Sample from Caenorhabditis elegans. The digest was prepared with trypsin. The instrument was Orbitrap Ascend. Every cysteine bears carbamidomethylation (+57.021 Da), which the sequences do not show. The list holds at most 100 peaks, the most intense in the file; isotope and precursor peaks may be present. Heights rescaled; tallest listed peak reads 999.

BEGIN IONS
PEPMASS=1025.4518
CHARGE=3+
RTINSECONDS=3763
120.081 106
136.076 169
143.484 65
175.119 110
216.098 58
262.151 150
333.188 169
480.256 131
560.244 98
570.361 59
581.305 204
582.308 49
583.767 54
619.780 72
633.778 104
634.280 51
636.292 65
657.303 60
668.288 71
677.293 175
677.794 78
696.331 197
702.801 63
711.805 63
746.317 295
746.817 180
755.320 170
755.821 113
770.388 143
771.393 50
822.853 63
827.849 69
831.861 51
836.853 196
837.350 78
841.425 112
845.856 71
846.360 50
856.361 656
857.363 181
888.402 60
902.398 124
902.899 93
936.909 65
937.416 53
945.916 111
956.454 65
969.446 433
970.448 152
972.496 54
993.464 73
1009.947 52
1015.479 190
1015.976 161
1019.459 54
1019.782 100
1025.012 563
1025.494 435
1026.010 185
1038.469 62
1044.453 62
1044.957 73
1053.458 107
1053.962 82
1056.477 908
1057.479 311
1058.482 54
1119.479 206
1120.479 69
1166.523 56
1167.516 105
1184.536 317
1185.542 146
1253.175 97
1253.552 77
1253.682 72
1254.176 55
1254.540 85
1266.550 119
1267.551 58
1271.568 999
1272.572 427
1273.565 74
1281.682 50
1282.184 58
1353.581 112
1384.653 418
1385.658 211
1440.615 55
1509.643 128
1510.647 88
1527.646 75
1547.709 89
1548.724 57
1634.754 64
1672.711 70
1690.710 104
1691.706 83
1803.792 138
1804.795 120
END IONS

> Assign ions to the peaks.
y1 = 175.119; y2 = 262.151; y3 = 333.188; y4 = 480.256; y5 = 581.305; y6 = 696.331; y7 = 856.361; y8 = 969.446; y9 = 1056.477; y10 = 1184.536; y11 = 1271.568; y11^2+ = 636.292; y12 = 1384.653; y13 = 1547.709; y14 = 1634.754; b6 = 657.303; b7 = 770.388; b8 = 841.425; b9 = 956.454; b10 = 1119.479; b10^2+ = 560.244; b11 = 1266.550; b11^2+ = 633.778; b12 = 1353.581; b12^2+ = 677.293; b13 = 1440.615; b14 = 1527.646; b15 = 1690.710; b15^2+ = 845.856; b16 = 1803.792; b16^2+ = 902.398; b17^2+ = 945.916; b18^2+ = 1009.947; b19^2+ = 1053.458; y9-18 = 1038.469; y10-18 = 1166.523; y10-17 = 1167.516; y10-18^2+ = 583.767; y11-18 = 1253.552; y11-17 = 1254.540; b12-18^2+ = 668.288; b13-18^2+ = 711.805; b14-18 = 1509.643; b14-18^2+ = 755.320; b15-18 = 1672.711; b15-18^2+ = 836.853; b17-18^2+ = 936.909; b19-18^2+ = 1044.453; p-18^3+ = 1019.459; SQ internal = 216.098; immonium F = 120.081; immonium Y = 136.076; y5 iso1 = 582.308; b11^2+ iso1 = 634.280; b12^2+ iso1 = 677.794; b14-18^2+ iso1 = 755.821; b7 iso1 = 771.393; b15-18^2+ iso1 = 837.350; b15^2+ iso1 = 846.360; y7 iso1 = 857.363; b16^2+ iso1 = 902.899; b17-18^2+ iso1 = 937.416; y8 iso1 = 970.448; b19-18^2+ iso1 = 1044.957; b19^2+ iso1 = 1053.962; y9 iso1 = 1057.479; y9 iso2 = 1058.482; b10 iso1 = 1120.479; y10 iso1 = 1185.542; b11 iso1 = 1267.551; y11 iso1 = 1272.572; y11 iso2 = 1273.565; y12 iso1 = 1385.658; b14-18 iso1 = 1510.647; y13 iso1 = 1548.724; b15 iso1 = 1691.706; b16 iso1 = 1804.795

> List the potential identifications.
1. M[+15.9949]STLHALADM[+31.9898]FSSSYLSQSLCDTFASR	0.90